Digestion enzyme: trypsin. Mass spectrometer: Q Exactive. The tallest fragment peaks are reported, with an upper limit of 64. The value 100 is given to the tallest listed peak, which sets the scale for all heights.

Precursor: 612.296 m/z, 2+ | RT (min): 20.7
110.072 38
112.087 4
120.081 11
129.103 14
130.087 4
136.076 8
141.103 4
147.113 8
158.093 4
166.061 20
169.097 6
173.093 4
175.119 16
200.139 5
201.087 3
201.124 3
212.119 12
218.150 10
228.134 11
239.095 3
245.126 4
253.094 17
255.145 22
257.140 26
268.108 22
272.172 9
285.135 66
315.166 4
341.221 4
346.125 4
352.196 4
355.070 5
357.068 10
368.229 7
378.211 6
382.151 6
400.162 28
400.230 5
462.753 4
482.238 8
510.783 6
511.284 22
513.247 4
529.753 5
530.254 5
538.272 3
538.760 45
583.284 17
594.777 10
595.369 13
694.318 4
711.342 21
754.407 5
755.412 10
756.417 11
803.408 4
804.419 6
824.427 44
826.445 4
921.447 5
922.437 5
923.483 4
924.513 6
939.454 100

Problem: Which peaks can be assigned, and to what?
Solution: 110.072: immonium H | 112.087: immonium R-NH3 | 120.081: immonium F | 136.076: immonium Y | 158.093: y1-NH3 | 175.119: y1 | 245.126: y2-NH3 | 253.094: int. HD | 257.140: a2 | 285.135: b2 | 382.151: b3-H2O | 400.162: b3 | 482.238: y4 | 513.247: b4 | 529.753: y9-H2O++ | 530.254: y9-H2O++ isotope | 538.760: y9++ | 583.284: y5 | 694.318: y6-NH3 | 711.342: y6 | 824.427: y7 | 921.447: y8-H2O | 939.454: y8

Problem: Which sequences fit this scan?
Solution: FHDLQTGYSR (confident, 99%)

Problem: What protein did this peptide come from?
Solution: chitinase (PIB30_012501, A0ABU6U4Y2, Stylosanthes scabra), residues 294 to 303 (not unique: other genes encoding it, 1).

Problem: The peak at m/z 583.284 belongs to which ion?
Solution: Identity of m/z 583.284: y5 - the last 5 residues (TGYSR), charge 1+.